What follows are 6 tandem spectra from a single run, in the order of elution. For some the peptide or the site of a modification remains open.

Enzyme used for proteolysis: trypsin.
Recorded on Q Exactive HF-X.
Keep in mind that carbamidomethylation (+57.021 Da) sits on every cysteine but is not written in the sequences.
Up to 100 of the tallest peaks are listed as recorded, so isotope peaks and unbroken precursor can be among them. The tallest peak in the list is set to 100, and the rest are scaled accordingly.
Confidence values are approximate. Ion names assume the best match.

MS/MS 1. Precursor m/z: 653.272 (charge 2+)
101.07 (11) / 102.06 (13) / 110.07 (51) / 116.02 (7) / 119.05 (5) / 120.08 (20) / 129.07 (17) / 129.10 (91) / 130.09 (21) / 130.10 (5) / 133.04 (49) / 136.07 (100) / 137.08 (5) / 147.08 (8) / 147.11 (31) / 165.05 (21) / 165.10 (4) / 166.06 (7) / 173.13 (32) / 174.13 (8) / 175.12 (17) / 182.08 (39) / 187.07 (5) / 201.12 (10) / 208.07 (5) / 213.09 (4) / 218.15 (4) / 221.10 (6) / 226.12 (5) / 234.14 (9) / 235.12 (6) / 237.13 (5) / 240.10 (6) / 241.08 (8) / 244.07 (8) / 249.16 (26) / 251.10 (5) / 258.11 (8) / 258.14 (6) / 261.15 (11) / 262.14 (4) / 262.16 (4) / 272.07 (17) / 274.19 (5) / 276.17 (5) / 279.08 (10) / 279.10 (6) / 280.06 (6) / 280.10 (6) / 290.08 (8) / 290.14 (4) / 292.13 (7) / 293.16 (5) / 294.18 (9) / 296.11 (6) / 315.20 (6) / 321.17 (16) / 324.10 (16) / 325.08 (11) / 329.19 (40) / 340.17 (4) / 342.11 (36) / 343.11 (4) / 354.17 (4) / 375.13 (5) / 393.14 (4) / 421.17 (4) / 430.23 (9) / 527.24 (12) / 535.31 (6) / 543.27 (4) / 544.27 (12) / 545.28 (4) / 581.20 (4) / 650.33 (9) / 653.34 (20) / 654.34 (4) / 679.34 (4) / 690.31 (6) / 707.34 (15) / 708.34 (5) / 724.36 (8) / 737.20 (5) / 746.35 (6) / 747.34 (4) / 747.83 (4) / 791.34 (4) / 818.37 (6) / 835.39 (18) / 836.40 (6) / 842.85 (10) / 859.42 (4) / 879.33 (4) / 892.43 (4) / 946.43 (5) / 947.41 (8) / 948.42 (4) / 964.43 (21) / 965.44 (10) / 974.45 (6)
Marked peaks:
ion	m/z
y1 +Y	182.08
y2 +C	342.11
b3 +KSV	315.20
b4 +D	430.23
b5 +N	544.27
b6 +Y	707.34
b6++	354.17
b7 +Q	835.39
b8 +E	964.43
y2-H2O	324.10
y4-H2O	581.20
b5-NH3	527.24
b6-NH3	690.31
b7-NH3	818.37
b8-H2O	946.43
b8-NH3	947.41
a6	679.34
DNY internal	393.14
YQE internal	421.17
imm Q	101.07
imm E	102.06
imm C(cam)	133.04
imm Y	136.07
imm Y iso1	137.08
y2 iso1	343.11
b5 iso1	545.28
b6 iso1	708.34
b7 iso1	836.40
b8-NH3 iso1	948.42
b8 iso1	965.44
Suggested sequence: KSVDNYQECY
Probability correct: 0.99
Other candidates: none found
Mods: only the fixed ones
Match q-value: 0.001

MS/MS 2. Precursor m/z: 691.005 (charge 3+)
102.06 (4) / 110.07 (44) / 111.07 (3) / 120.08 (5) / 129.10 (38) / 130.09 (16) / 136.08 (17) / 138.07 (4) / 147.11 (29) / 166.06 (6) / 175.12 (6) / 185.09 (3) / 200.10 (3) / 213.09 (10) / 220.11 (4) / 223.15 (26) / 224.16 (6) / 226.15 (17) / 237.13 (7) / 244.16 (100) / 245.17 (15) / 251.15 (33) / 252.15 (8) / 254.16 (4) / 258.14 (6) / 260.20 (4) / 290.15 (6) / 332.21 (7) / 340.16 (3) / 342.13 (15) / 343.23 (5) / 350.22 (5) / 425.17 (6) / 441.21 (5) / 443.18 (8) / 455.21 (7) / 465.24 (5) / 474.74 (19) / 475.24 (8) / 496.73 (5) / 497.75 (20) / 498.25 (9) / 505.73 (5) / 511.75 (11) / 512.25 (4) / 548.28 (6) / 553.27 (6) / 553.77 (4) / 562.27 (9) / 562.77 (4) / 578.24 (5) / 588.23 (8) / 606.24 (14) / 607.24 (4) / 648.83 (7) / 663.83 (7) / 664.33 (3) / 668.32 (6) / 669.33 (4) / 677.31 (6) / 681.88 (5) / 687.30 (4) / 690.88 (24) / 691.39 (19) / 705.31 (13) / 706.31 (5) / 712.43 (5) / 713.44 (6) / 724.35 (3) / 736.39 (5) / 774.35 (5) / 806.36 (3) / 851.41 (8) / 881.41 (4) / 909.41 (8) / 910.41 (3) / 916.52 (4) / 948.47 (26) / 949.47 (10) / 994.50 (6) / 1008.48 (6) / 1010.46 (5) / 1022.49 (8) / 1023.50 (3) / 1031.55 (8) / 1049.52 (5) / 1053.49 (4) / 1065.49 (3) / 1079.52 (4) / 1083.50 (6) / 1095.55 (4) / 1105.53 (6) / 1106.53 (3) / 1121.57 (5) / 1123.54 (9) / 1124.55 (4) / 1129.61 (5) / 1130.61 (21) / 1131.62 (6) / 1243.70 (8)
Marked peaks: -
Suggested sequence: not identified

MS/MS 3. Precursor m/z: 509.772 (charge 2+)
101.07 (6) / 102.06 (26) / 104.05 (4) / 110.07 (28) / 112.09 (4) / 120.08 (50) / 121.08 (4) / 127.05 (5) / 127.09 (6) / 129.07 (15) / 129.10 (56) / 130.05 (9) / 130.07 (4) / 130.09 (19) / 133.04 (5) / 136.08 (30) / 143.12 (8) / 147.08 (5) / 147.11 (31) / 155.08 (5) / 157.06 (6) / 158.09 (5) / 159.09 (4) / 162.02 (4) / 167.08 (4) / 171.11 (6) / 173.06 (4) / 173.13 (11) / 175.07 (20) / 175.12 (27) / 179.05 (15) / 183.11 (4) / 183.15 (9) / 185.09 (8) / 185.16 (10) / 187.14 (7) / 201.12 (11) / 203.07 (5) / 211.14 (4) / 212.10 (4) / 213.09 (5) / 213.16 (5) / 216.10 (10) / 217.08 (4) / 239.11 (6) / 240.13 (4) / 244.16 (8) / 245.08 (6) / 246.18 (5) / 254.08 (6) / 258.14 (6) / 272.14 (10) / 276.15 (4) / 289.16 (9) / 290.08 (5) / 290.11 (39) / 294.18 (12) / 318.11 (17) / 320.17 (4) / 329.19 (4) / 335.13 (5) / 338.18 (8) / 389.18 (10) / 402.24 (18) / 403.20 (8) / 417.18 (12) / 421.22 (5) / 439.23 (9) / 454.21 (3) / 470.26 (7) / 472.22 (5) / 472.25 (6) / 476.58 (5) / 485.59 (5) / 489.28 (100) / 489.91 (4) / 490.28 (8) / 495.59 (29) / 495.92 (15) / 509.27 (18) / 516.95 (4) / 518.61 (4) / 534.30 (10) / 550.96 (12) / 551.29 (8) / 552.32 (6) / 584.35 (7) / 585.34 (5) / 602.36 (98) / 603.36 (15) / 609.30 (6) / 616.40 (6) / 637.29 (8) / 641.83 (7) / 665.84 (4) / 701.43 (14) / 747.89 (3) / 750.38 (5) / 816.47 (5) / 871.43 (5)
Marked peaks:
ion	m/z
y1 +R	175.12
y2 +N	289.16
y3 +L	402.24
y4 +S	489.28
y5 +L	602.36
y6 +V	701.43
b3 +D[-18.0106]GY	318.11
b4 +V	417.18
y1-NH3	158.09
y2-NH3	272.14
y4-NH3	472.25
y5-H2O	584.35
y5-NH3	585.34
a2	127.05
a3	290.11
a4	389.18
imm R-NH3	112.09
imm Y	136.08
y4 iso1	490.28
y5 iso1	603.36
Suggested sequence: D[-18.0106]GYVLSLNR
Probability correct: 0.70
Other candidates: none found

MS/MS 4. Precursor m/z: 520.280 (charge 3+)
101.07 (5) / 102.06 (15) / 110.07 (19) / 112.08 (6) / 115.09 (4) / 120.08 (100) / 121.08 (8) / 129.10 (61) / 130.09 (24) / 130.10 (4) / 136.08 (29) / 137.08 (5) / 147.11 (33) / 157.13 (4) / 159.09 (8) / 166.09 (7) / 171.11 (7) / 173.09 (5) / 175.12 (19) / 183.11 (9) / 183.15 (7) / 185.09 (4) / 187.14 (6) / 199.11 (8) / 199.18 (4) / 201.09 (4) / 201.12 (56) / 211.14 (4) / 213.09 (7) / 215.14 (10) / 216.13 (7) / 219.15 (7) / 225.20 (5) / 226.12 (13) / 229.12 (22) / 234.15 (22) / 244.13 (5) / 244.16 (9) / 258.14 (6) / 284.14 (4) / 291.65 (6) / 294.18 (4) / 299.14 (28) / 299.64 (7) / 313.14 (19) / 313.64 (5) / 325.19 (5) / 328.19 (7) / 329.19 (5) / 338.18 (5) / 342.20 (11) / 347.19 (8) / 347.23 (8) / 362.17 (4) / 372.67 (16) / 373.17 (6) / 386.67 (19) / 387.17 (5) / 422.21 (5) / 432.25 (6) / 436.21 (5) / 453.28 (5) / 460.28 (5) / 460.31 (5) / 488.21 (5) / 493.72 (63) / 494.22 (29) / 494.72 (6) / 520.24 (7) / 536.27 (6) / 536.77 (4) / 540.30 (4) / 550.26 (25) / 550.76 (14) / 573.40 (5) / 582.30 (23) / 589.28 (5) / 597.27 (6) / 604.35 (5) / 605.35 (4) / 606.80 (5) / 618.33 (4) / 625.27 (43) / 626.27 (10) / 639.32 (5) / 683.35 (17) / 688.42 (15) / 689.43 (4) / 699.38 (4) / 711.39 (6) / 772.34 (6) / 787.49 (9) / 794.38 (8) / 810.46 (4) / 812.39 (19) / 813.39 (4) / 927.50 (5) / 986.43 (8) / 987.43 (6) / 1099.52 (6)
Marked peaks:
ion	m/z
y1 +K	147.11
y2 +S	234.15
y3 +L	347.23
y4 +L	460.31
y5 +L	573.40
y6 +D	688.42
y7 +V	787.49
b4	488.21
b5 +H	625.27
b5++	313.14
b6 +F	772.34
b6++	386.67
b7++ +V	436.21
b8 +D	986.43
b8++	493.72
b9 +L	1099.52
b9++	550.26
b10++ +L	606.80
y1-H2O	129.10
y1-NH3	130.09
y2-H2O	216.13
a5	597.27
LS-H2O internal	183.11
LS internal	201.12
DL internal	229.12
VDL internal	328.19
DLL internal	342.20
FVD internal	362.17
imm E	102.06
imm H	110.07
imm F	120.08
imm F iso1	121.08
y1-H2O iso1	130.10
b5++ iso1	313.64
b6++ iso1	387.17
b8++ iso1	494.22
b8++ iso2	494.72
b9++ iso1	550.76
b5 iso1	626.27
y6 iso1	689.43
b8 iso1	987.43
Suggested sequence: SDREHFVDLLLSK
Probability correct: 0.99
Other candidates: none found
Mods: none
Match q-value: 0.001

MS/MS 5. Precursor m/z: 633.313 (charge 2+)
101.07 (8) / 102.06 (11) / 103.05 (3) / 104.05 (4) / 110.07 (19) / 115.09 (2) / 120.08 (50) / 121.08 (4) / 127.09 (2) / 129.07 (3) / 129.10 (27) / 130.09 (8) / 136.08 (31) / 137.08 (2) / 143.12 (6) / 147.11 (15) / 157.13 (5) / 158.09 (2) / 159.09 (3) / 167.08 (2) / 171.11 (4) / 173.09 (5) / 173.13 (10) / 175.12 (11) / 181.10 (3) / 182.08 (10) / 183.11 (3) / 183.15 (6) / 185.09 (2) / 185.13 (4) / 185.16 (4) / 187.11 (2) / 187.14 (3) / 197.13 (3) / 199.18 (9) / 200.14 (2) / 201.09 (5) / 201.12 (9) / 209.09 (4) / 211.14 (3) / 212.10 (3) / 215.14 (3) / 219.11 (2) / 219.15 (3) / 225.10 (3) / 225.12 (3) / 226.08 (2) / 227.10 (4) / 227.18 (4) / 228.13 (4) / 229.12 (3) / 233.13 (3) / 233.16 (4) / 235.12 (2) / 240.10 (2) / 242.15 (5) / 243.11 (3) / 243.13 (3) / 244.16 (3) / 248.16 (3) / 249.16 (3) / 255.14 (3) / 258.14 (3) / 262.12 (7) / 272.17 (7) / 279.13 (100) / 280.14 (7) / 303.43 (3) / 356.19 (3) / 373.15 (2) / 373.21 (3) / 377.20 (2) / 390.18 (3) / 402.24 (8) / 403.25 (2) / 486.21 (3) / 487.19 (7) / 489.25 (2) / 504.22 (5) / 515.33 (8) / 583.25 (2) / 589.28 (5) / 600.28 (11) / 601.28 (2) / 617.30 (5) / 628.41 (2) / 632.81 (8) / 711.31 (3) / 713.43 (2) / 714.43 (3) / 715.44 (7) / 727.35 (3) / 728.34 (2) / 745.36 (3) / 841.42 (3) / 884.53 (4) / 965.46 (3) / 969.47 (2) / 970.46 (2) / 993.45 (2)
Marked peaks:
ion	m/z
y1 +Y	182.08
y2 +P	279.13
b2 +QN	243.11
b3 +F	390.18
b4 +N	504.22
b5 +L	617.30
b6 +Q	745.36
b2-H2O	225.10
b2-NH3	226.08
b3-NH3	373.15
b4-H2O	486.21
b4-NH3	487.19
b5-NH3	600.28
b6-H2O	727.35
b6-NH3	728.34
b7-NH3	841.42
b8-H2O	969.47
b8-NH3	970.46
a1	101.07
NL-CO internal	200.14
EP-H2O internal	209.09
LE-CO internal	215.14
LE-H2O internal	225.12
EP internal	227.10
NL internal	228.13
LQ internal	242.15
LE internal	243.13
NF internal	262.12
NLQ internal	356.19
NFNL internal	489.25
imm E	102.06
imm F	120.08
imm Y	136.08
imm F iso1	121.08
imm Y iso1	137.08
y2 iso1	280.14
b5-NH3 iso1	601.28
Suggested sequence: QNFNLQLEPY
Probability correct: 0.99
Other candidates: none found
Mods: none
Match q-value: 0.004

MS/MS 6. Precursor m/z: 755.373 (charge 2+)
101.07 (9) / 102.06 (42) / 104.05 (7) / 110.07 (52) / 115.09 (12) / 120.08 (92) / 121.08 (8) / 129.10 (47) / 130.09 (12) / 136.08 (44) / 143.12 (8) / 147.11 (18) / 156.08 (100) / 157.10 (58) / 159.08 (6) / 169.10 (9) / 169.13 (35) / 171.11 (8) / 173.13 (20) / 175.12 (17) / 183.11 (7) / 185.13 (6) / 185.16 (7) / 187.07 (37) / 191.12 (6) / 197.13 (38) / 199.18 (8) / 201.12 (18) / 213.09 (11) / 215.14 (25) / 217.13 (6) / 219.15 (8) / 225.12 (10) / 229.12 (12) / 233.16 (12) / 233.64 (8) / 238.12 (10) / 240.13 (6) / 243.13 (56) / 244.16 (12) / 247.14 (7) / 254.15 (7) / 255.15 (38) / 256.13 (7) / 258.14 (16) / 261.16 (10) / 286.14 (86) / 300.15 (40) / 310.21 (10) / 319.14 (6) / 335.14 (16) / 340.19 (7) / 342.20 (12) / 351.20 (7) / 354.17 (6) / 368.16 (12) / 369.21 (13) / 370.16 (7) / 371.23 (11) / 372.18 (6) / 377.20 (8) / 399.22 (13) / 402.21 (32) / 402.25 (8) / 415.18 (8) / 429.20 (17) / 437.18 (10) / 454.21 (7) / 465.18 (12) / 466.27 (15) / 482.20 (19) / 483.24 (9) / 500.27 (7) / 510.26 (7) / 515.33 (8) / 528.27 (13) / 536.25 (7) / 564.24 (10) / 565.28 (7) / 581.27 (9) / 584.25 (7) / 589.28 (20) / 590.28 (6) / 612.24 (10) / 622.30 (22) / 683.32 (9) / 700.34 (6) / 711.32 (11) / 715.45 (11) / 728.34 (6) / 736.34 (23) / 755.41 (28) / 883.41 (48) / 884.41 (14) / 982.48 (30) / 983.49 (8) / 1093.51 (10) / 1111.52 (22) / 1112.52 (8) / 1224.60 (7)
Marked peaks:
ion	m/z
y1 +H	156.08
y2 +V	255.15
y3 +F	402.21
y4 +Y	565.28
y5 +G	622.30
y6 +N	736.34
y7 +F	883.41
y8 +V	982.48
y9 +E	1111.52
y10 +L	1224.60
b2 +VG	157.10
b3 +E	286.14
b4 +L	399.22
b5 +E	528.27
y9-H2O	1093.51
b5-H2O	510.26
a2	129.10
a3	258.14
a4	371.23
a5	500.27
GE-CO internal	159.08
GE internal	187.07
EV-CO internal	201.12
EL-CO internal	215.14
VF-CO internal	219.15
EL-H2O internal	225.12
EV internal	229.12
EL internal	243.13
VF internal	247.14
GEL internal	300.15
FNG internal	319.14
NGY internal	335.14
LEV internal	342.20
ELE-H2O internal	354.17
GYF internal	368.16
ELE internal	372.18
GELE internal	429.20
FNGY internal	482.20
imm E	102.06
imm H	110.07
imm F	120.08
imm Y	136.08
imm F iso1	121.08
y7 iso1	884.41
y8 iso1	983.49
y9 iso1	1112.52
Suggested sequence: VGELEVFNGYFVH
Probability correct: 0.99
Other candidates: none found
Mods: none
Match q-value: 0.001